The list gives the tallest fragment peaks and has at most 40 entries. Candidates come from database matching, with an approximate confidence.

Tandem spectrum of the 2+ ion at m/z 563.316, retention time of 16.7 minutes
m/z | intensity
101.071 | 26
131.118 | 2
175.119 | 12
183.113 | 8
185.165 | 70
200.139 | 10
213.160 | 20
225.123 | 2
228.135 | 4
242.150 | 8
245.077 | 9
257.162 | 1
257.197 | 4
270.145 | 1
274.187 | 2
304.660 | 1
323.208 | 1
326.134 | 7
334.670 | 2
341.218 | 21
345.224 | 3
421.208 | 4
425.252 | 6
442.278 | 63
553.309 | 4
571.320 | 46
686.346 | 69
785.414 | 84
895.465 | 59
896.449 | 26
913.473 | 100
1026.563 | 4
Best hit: VIQVDEPAVR
Confidence in the match: secure
Runners-up: -
PTMs: none
Formula: C49H84N14O16
Calculated mass: 1124.6190 Da
Share of listed intensity explained: 96%
Backbone bonds with an ion: 9 of 9
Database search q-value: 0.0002
Neutral mass: 1124.617 Da
Annotated peaks:
* 913.473 = y8
* 785.414 = y7
* 185.165 = a2
* 686.346 = y6
* 442.278 = y4
* 895.465 = y8-H2O
* 571.320 = y5
* 896.449 = y8-NH3
* 101.071 = imm(Q)
* 341.218 = b3
* 213.160 = b2
* 175.119 = y1
* 200.139 = internal QV-CO
* 245.077 = internal DE
* 242.150 = internal IQ
* 425.252 = y4-NH3
* 228.135 = internal QV
* 553.309 = y5-H2O
* 1026.563 = y9
* 345.224 = y3
* 274.187 = y2
* 334.670 = y6-H2O^2
* 323.208 = b3-H2O
* 257.162 = y2-NH3

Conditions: Proteolysis was carried out with trypsin.